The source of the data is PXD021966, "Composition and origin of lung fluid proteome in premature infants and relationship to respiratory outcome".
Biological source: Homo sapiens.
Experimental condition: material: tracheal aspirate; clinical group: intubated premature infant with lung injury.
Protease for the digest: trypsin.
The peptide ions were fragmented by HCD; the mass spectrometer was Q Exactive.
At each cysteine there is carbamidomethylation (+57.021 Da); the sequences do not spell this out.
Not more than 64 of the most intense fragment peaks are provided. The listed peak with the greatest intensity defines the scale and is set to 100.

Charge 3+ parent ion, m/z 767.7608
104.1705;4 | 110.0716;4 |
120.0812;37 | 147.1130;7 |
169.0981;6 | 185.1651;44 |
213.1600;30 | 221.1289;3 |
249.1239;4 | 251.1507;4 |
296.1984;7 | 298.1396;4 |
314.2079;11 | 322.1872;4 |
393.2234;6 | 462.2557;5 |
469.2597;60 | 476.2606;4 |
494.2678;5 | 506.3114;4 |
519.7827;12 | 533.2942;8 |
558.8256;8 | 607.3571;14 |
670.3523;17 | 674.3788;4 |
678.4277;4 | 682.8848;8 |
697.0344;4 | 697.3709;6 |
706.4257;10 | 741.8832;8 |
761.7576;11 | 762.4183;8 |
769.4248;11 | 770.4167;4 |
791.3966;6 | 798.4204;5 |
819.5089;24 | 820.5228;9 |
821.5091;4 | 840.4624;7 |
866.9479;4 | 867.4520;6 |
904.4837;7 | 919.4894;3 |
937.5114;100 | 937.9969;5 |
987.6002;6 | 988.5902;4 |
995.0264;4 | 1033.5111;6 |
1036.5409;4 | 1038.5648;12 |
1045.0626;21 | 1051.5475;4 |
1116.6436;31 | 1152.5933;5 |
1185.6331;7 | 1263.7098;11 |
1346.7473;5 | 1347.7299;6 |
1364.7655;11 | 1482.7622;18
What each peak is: 147.1130 y1, 462.2557 y4, 533.2942 y5, 670.3523 y6, 769.4248 y7, 840.4624 y8, 937.5114 y9, 469.2597 y9++, 1038.5648 y10, 519.7827 y10++, 1185.6331 y11, 1482.7622 y14, 741.8832 y14++, 798.4204 y15++, 866.9479 y16++, 937.9969 y18++, 1045.0626 y20++, 213.1600 b2, 314.2079 b3, 706.4257 b7, 819.5089 b8, 987.6002 b10, 1116.6436 b11, 558.8256 b11++, 1263.7098 b12, 1364.7655 b13, 682.8848 b13++, 1036.5409 y20-NH3++, 296.1984 b3-H2O, 1346.7473 b13-H2O, 185.1651 a2, 678.4277 a7, 761.7576 parent-H2O+++, 169.0981 int(PA), 221.1289 int(FT-CO), 249.1239 int(FT), 251.1507 int(HL), 298.1396 int(PAE), 322.1872 int(AHL), 393.2234 int(LAAH), 476.2606 int(PAVHA), 110.0716 imm(H), 120.0812 imm(F), 867.4520 y16++ isotope
Peptide candidates:
1) LVTLAAHLPAEFTPAVHASLDK | almost certain
Formula: C106H169N27O30
Matched intensity: 85%
Backbone bonds with an ion: 16 of 21
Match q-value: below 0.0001
Observed mass: 2300.261 Da
Peptide ends: one end was not made by the enzyme
Order not fixed by the main ion series: L1-V2, P9-A10, S19-D21